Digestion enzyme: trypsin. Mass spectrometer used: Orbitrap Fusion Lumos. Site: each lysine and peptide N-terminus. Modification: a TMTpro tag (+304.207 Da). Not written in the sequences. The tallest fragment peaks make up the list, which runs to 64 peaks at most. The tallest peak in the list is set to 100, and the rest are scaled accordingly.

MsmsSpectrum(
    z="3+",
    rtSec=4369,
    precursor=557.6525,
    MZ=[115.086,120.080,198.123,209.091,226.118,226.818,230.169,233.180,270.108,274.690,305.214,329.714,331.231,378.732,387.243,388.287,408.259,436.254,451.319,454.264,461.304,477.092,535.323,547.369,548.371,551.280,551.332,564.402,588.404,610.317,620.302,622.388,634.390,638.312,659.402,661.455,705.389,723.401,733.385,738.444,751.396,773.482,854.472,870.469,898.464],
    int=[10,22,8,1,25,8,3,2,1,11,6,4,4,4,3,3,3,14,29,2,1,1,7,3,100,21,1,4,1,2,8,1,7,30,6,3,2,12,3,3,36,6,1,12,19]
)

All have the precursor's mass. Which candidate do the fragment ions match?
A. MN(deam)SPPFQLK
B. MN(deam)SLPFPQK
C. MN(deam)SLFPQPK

C. Ion types: b and y; matched: 5 for A, 5 for B and 10 for C.

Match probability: 0.99
Annotated peaks: 120.080 (imm(F)) | 198.123 (int PQ-CO) | 226.118 (int PQ) | 274.690 (y2^2+) | 305.214 (cleaved tag) | 378.732 (y4-NH3^2+) | 387.243 (y4^2+) | 408.259 (a1) | 436.254 (b1) | 451.319 (y1) | 548.371 (y2) | 551.280 (b2) | 610.317 (a3) | 620.302 (b3-H2O) | 638.312 (b3) | 659.402 (y3-NH3) | 723.401 (a4) | 733.385 (b4-H2O) | 751.396 (b4) | 773.482 (y4) | 870.469 (a5) | 898.464 (b5)